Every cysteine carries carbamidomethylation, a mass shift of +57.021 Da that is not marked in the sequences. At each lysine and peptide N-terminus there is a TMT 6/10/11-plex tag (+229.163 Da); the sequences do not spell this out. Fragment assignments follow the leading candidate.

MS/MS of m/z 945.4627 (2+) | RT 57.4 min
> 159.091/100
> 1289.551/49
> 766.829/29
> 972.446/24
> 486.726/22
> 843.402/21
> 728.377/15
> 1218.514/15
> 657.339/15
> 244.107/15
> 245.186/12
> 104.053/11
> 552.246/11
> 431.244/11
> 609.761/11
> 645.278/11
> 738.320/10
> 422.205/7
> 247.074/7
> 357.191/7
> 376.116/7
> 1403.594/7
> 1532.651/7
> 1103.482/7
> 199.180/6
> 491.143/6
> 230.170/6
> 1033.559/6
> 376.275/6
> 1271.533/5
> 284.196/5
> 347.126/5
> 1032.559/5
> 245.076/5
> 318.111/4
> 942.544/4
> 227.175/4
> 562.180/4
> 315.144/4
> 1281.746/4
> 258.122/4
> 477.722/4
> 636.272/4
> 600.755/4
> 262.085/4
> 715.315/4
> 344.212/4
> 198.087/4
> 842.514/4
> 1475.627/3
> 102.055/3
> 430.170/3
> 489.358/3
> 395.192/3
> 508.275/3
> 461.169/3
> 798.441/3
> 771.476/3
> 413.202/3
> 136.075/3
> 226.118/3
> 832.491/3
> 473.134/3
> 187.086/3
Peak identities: E immonium = 102.06, M immonium = 104.05, W immonium = 159.09, y2-H2O = 227.18, cleaved tag = 230.17, int(WG) = 244.11, int(DE) = 245.08, y2 = 245.19, int(MD) = 247.07, int(AW) = 258.12, int(GLI) = 284.20, int(AWG) = 315.14, int(MDA) = 318.11, b1 = 344.21, int(WGL) = 357.19, int(DEM) = 376.12, int(DAWG) = 430.17, b2 = 431.24, int(DEMD) = 491.14, b4 = 657.34, b5 = 728.38, b6 = 843.40, b7 = 972.45, b8 = 1103.48, b9 = 1218.51, b10-H2O = 1271.53, b10 = 1289.55, b11 = 1475.63, b12 = 1532.65
Possible identities:
1. NSPEADEMDAWGLIL - 0.99
Molecular formula: C80[13C]4H129N18[15N]O28S
Precursor error: +1.5 ppm
Explained intensity: 64%
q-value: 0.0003
From protein: Outer membrane homotrimeric porin (DQK91_00960, A0A6P1ZL49)
Organism: Oceanidesulfovibrio marinus
Order not shown by the fragments: P3-E4

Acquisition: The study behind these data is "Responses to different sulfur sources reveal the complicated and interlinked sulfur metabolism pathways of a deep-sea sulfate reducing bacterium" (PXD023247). The sample derives from Oceanidesulfovibrio marinus. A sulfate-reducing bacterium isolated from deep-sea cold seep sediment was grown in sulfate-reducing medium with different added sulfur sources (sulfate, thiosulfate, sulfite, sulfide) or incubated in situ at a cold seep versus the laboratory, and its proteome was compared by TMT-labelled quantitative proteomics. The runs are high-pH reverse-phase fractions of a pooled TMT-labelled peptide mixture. Conditions of this sample: run type: fraction series; strain: CS1; material: cells. Protease for the digest: trypsin. Instrument and fragmentation method: Q Exactive Plus, HCD.